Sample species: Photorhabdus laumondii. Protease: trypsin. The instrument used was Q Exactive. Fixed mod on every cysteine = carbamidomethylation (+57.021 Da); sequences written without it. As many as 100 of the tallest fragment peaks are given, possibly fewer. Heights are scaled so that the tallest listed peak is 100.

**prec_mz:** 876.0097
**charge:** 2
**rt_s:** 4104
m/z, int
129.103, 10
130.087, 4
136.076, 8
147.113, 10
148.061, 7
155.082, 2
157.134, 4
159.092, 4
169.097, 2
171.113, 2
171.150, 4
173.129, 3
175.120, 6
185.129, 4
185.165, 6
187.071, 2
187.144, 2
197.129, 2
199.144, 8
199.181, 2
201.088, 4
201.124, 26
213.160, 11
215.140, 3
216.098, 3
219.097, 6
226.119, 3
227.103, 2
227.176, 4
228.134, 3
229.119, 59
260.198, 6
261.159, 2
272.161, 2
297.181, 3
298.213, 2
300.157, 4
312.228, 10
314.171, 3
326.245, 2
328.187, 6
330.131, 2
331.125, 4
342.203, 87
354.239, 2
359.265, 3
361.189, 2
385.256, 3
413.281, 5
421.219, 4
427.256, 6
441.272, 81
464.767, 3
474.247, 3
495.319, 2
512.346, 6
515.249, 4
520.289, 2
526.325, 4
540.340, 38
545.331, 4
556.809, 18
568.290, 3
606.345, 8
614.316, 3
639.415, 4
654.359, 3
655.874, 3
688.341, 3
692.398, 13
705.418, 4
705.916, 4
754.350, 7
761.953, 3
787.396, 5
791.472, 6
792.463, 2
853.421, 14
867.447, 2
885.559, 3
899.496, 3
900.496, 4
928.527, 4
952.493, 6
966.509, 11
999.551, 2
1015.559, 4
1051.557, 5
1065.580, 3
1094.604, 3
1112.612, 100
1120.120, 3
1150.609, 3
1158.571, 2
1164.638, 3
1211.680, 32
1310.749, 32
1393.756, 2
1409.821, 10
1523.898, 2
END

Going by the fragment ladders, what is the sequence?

Taking the precursor at m/z 876.0097 with its charge of 2+, we get a neutral mass of 1750.005 Da.

y ladder (C-terminus first), start = water + proton (19.018):
y1 147.113: +128.095 = K
y2 260.198: +113.085 = L/I
y3 359.265: +99.067 = V
y ion 545.331: +186.066 = a gap that fits W, or A + D, or E + G (order open)
y ion 692.398: +147.067 = F
y ion 791.472: +99.074 = V
y ion 928.527: +137.055 = H
y ion 1015.559: +87.032 = S
y ion 1112.612: +97.053 = P
y ion 1211.680: +99.068 = V
y ion 1310.749: +99.069 = V
y ion 1409.821: +99.072 = V
Difference between MH+ and the last y ion: 341.19 = a gap of unknown composition

The b-ion series, read from the N-terminus, with a start of 1.007 (one proton):
b2 229.119: +228.112 = a gap that fits D + L/I, or E + V, or M + P (order open)
b3 342.203: +113.084 = L/I
b4 441.272: +99.069 = V
b5 540.340: +99.068 = V
b6 639.415: +99.075 = V

The steps fix (228.112 Da)LVVVPSHVF(186.066 Da)VLK, where a mass stands for residues that they leave open. L is written for L/I.

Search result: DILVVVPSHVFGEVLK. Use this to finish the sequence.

The gap of 228.112 is DI, calculated 228.111.
The gap of 186.066 is GE, calculated 186.064.
Its calculated mass is 1750.003 Da, and the precursor gives 1750.005.

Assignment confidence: secure
Annotated peaks: y10 = 1112.61 | b3 = 342.20 | b4 = 441.27 | b2 = 229.12 | b5 = 540.34 | y11 = 1211.68 | y12 = 1310.75 | a2 = 201.12 | y10^2 = 556.81 | y6 = 692.40 | internal-LV = 213.16 | y13 = 1409.82 | y1 = 147.11 | y1-H2O = 129.10 | internal-LVV = 312.23 | internal-VV = 199.14 | y11^2 = 606.35 | y2 = 260.20 | internal-LV-CO = 185.17 | a5 = 512.35 | y7 = 791.47 | a4 = 413.28 | y9 = 1015.56 | y1-NH3 = 130.09 | internal-VV-CO = 171.15 | y8 = 928.53 | y5 = 545.33 | internal-VPSH = 421.22 | internal-IL = 227.18 | b6 = 639.42 | y13^2 isotope = 705.92 | y13^2 = 705.42 | y14^2 = 761.95 | y10-H2O = 1094.60 | internal-PSHVF = 568.29 | y12^2 = 655.87 | y3 = 359.27 | y8^2 = 464.77 | y7 isotope = 792.46 | internal-VP = 197.13 | internal-IL-CO = 199.18 | internal-VVV = 298.21 | internal-ILV = 326.25 | internal-GE = 187.07